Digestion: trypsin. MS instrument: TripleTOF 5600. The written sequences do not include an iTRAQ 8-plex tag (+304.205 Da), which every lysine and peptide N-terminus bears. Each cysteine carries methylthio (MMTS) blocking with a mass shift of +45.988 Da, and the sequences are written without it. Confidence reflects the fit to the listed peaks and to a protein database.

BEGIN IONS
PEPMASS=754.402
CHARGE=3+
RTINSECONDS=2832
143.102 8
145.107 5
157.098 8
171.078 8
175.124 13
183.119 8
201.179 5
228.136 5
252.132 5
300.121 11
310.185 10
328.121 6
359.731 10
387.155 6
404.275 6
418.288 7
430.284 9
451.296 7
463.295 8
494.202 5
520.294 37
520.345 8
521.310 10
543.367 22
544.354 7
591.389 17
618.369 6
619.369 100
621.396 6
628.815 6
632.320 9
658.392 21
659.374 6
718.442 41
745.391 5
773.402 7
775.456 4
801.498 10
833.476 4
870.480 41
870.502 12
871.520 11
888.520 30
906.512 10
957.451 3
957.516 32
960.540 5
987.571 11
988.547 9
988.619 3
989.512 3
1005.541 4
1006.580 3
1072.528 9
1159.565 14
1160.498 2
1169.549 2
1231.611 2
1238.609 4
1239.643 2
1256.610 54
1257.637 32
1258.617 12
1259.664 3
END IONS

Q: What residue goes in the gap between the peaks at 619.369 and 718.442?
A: For a gap of 99.073, the match is valine (V), with residue mass 99.068.

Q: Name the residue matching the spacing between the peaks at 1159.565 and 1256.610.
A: The interval measures 97.045 and matches proline (P), residue mass 97.053.

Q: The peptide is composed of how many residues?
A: 20 amino acid residues.

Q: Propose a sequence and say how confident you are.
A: GTGVVTSVPSDSPDDIAALR
Certainty: very high, 99%

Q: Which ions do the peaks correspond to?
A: int GV = 157.098; int PSD = 300.121; int PSDS = 387.155; y4 = 430.284; b3 = 520.294; y5 = 543.367; b4 = 619.369; y12^2 = 628.815; y6 = 658.392; b5 = 718.442; y7 = 773.402; y8 = 870.480; b7-18 = 888.520; b7 = 906.512; y9 = 957.516; b8-18 = 987.571; y10 = 1072.528; y11 = 1159.565; y12-18 = 1238.609; y12 = 1256.610

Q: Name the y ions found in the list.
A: y4, y5, y6, y7, y8, y9, y10, y11 and y12.